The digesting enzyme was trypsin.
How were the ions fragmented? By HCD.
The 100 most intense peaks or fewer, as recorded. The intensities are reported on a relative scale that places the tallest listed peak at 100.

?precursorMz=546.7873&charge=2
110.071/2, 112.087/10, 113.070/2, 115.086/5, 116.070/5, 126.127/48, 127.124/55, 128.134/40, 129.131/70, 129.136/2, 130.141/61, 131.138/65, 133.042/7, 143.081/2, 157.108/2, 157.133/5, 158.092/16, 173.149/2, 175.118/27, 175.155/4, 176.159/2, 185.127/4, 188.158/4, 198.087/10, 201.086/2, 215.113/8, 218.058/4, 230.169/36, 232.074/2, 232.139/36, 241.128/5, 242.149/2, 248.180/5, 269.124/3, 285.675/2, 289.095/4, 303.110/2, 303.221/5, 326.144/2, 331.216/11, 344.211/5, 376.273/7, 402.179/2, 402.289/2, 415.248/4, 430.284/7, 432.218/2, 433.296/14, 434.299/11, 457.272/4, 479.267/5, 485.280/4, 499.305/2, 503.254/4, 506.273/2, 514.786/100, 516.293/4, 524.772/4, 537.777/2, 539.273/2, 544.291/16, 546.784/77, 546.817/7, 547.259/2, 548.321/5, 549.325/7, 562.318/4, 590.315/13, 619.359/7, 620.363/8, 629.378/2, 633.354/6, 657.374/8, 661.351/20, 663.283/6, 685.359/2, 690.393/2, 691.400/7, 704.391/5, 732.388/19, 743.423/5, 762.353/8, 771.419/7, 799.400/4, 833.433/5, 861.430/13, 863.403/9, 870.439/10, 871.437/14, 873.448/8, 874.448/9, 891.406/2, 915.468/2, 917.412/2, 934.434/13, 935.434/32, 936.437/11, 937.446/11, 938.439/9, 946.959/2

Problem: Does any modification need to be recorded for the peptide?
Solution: The answer is yes: a TMT 6/10/11-plex tag on the N-terminus and carbamidomethylation on C3.

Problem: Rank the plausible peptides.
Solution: [TMT6plex]-TVC[Carbamidomethyl]AAEGR 99%

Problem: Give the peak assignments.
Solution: 112.087 (imm(R-NH3)), 126.127 (reporter ion), 127.124 (reporter ion), 128.134 (reporter ion), 129.131 (reporter ion), 129.136 (reporter ion), 130.141 (reporter ion), 131.138 (reporter ion), 133.042 (imm(C(cam))), 157.108 (y1-H2O), 158.092 (y1-NH3), 175.118 (y1), 215.113 (y2-NH3), 230.169 (cleaved tag), 232.139 (y2), 303.110 (int C[Carbamidomethyl]AA), 303.221 (a1), 331.216 (b1), 402.179 (int VC[Carbamidomethyl]AA), 402.289 (a2), 430.284 (b2), 432.218 (y4), 503.254 (y5), 537.777 (parent-H2O(2+)), 546.784 (parent(2+)), 562.318 (a3), 590.315 (b3), 633.354 (a4), 661.351 (b4), 663.283 (y6), 704.391 (a5), 732.388 (b5), 762.353 (y7), 833.433 (a6), 861.430 (b6)

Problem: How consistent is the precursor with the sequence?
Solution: Compared with the calculated m/z (546.7871), the error amounts to +0.4 ppm.

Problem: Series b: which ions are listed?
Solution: b1, b2, b3, b4, b5 and b6.